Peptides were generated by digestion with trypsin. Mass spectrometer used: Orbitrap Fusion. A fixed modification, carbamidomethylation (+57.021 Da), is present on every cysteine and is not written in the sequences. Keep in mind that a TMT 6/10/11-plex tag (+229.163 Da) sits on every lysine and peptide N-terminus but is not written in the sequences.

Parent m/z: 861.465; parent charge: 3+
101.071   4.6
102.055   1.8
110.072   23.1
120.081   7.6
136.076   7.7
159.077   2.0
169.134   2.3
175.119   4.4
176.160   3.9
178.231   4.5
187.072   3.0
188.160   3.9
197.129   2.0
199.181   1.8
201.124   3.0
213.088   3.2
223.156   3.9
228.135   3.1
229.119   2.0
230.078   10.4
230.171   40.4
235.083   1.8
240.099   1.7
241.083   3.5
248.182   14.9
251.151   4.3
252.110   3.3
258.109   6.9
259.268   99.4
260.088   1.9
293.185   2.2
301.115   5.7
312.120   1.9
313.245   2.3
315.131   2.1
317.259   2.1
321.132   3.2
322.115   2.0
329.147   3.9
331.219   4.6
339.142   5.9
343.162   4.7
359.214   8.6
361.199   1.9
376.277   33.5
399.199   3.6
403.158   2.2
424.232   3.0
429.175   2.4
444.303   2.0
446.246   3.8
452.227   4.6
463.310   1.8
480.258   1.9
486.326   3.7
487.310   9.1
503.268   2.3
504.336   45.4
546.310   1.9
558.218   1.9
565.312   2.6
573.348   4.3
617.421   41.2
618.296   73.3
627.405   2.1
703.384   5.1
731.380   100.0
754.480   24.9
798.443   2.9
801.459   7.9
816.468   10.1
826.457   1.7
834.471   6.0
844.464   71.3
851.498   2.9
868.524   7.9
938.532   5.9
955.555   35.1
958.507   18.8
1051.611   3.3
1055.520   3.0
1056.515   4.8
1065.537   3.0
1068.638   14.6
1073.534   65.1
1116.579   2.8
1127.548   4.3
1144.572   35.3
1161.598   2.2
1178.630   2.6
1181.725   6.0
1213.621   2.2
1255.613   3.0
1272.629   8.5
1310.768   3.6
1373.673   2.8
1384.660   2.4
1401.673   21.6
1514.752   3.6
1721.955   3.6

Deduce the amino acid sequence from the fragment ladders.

Precursor neutral mass is 2581.373 Da (m/z 861.465, charge state 3+).

From the C-terminus, the y series, with water plus one proton (19.018) as its origin:
y1 376.277: +357.259 = K(+229.16)
y2 504.336: +128.059 = Q
y3 617.421: +113.085 = L/I
y4 754.480: +137.059 = H
y5 868.524: +114.044 = N
y6 955.555: +87.031 = S
y7 1068.638: +113.083 = L/I
y8 1181.725: +113.087 = L/I
y9 1310.768: +129.043 = E
Last y -> MH+ (whole peptide): 1271.61 = a gap, not read here

For the b series, read from the N-terminus and start from a proton (1.007):
b1 359.214: +358.207 = E with the terminal +229.16
b2 446.246: +87.032 = S
b3 503.268: +57.022 = G
b4 618.296: +115.028 = D
b5 731.380: +113.084 = L/I
b6 844.464: +113.084 = L/I
b7 958.507: +114.043 = N
b8 1073.534: +115.027 = D
b9 1144.572: +71.038 = A
b10 1272.629: +128.057 = Q
b11 1401.673: +129.044 = E
b12 1514.752: +113.079 = L/I

The peptide that matches is ESGDLINDAQELISNHLQK, with a calculated mass of 2581.375 Da. Note that the steps do not separate L from I.

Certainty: 0.99
Fragment assignments:
m/z 101.07: imm Q
m/z 102.06: imm E
m/z 110.07: imm H
m/z 159.08: int(DA-CO)
m/z 187.07: int(DA)
m/z 201.12: int(IS)
m/z 223.16: int(HL-CO)
m/z 228.14: int(IN)
m/z 229.12: int(DL)
m/z 230.08: int(ND)
m/z 230.17: cleaved tag
m/z 240.10: int(QE-H2O)
m/z 251.15: int(HL)
m/z 252.11: int(NH)
m/z 258.11: int(QE)
m/z 260.09: int(SGD)
m/z 301.12: int(NDA)
m/z 315.13: int(DAQ)
m/z 321.13: int(SNH-H2O)
m/z 329.15: int(AQE)
m/z 331.22: a1
m/z 339.14: int(SNH)
m/z 343.16: int(IND)
m/z 359.21: b1
m/z 376.28: y1
m/z 429.18: int(NDAQ)
m/z 446.25: b2
m/z 452.23: int(ISNH)
m/z 486.33: y2-H2O
m/z 487.31: y2-NH3
m/z 503.27: b3
m/z 504.34: y2
m/z 617.42: y3
m/z 618.30: b4
m/z 703.38: a5
m/z 731.38: b5
m/z 754.48: y4
m/z 816.47: a6
m/z 826.46: b6-H2O
m/z 844.46: b6
m/z 851.50: y5-NH3
m/z 868.52: y5
m/z 938.53: y6-NH3
m/z 955.56: y6
m/z 958.51: b7
m/z 1051.61: y7-NH3
m/z 1055.52: b8-H2O
m/z 1056.52: b8-NH3
m/z 1068.64: y7
m/z 1073.53: b8
m/z 1116.58: a9
m/z 1127.55: b9-NH3
m/z 1144.57: b9
m/z 1181.73: y8
m/z 1255.61: b10-NH3
m/z 1272.63: b10
m/z 1310.77: y9
m/z 1373.67: a11
m/z 1384.66: b11-NH3
m/z 1401.67: b11
m/z 1514.75: b12